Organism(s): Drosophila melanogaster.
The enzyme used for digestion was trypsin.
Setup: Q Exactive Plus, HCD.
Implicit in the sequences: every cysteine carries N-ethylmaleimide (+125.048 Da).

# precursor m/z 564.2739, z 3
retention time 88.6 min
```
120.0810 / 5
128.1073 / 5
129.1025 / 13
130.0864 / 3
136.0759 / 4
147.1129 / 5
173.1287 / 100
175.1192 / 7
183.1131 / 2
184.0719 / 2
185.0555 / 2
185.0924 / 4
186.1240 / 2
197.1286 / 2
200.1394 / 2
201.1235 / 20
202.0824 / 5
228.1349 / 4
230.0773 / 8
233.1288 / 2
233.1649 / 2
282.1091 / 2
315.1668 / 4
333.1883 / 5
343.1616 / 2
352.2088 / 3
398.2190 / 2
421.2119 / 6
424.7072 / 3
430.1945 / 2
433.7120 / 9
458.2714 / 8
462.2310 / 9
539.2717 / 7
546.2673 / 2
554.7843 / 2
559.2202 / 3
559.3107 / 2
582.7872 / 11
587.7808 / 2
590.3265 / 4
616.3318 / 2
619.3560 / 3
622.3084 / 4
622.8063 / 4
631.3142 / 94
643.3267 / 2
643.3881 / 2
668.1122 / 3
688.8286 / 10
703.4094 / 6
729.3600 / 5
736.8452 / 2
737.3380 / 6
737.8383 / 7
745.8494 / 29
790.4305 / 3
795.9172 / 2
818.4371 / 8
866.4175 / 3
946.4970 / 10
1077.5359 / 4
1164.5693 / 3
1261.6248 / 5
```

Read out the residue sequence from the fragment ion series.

Precursor record: m/z 564.2739 | charge 3+ | neutral mass 1689.800 Da.

Starting from water plus a proton (19.018), the y series reads from the C-terminus:
y1 175.1192: +156.1014 = R
y3 333.1883: +158.0691 = tentatively A + S, or G + T, order unknown
y4 462.2310: +129.0427 = E
y5 590.3265: +128.0955 = K
y6 703.4094: +113.0829 = L/I
y7 818.4371: +115.0277 = D
y8 946.4970: +128.0599 = Q
y9 1077.5359: +131.0389 = M
y10 1164.5693: +87.0334 = S
y11 1261.6248: +97.0555 = P
Intact peptide (MH+) less the final y ion: 429.18 = a gap (residues unknown)

With a proton (1.007) as the starting point, the b ladder from the N-terminus reads:
b2 201.1235: +200.1162 = tentatively L/I + S, or T + V, order unknown
b3 315.1668: +114.0433 = N
b4 430.1945: +115.0277 = D

Sequence with mass gaps: <gap 200.1162>NDPSMQDLKE<gap 158.0691>R. L stands for leucine or isoleucine, which have the same mass.

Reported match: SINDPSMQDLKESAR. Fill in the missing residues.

- SI: calculated 200.116, observed 200.1162
- SA: calculated 158.069, observed 158.0691
Its calculated mass is 1689.799 Da, and the precursor gives 1689.800.

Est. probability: 99%
What each peak is: y(1) at 175.1192, y(3) at 333.1883, y(4) at 462.2310, y(5) at 590.3265, y(6) at 703.4094, y(6)++ at 352.2088, y(7) at 818.4371, y(8) at 946.4970, y(9) at 1077.5359, y(9)++ at 539.2717, y(10) at 1164.5693, y(10)++ at 582.7872, y(11) at 1261.6248, y(11)++ at 631.3142, y(12)++ at 688.8286, y(13)++ at 745.8494, b(2) at 201.1235, b(3) at 315.1668, b(4) at 430.1945, y(11)-H2O++ at 622.3084, y(11)-NH3++ at 622.8063, y(13)-H2O++ at 736.8452, y(13)-NH3++ at 737.3380, b(2)-H2O at 183.1131, a(2) at 173.1287, int(PS) at 185.0924, int(IN-CO) at 200.1394, int(ND-CO) at 202.0824, int(IN) at 228.1349, int(ND) at 230.0773, int(IND) at 343.1616, int(PSMQD) at 559.2202, y(13)-NH3++ 13C at 737.8383